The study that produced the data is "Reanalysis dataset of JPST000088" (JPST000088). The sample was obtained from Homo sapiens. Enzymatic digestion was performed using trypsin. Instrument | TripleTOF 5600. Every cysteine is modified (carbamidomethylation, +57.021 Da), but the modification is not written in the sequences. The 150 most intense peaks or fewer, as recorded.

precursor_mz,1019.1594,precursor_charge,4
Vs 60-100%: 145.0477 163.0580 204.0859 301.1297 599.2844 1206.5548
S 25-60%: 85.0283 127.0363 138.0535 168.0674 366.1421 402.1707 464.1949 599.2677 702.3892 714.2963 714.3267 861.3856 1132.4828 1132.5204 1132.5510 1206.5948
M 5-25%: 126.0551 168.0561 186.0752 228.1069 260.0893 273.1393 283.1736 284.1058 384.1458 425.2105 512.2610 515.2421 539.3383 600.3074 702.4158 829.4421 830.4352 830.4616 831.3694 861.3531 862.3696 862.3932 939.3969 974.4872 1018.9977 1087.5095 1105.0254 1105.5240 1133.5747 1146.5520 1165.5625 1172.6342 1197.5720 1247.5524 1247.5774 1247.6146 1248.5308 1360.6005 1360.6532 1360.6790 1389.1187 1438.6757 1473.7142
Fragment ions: 425.21: y3; 599.28: y5; 714.30: y6; 861.39: y7; 1132.52: y10; 1247.55: y11; 1360.65: y12; 1473.71: y13; 301.13: b2; 464.19: b3; 831.37: b7-H2O; 273.14: a2; 138.05: ox HexNAc fragment; 168.07: ox HexNAc-2H2O; 186.08: ox HexNAc-H2O; 204.09: ox HexNAc; 366.14: ox HexHexNAc; 1105.03: Y0(2+); 1206.55: Y1(2+); 1389.12: Y3(2+); 862.39: y7 13C; 1105.52: Y0(2+) 13C
Putative peptide: YHYNGTLLDGTLFDSSYSR, glycosylated (about 1865 Da of glycan, composition uncertain)
Assignment confidence: fairly confident
Observed mass: 4072.608 Da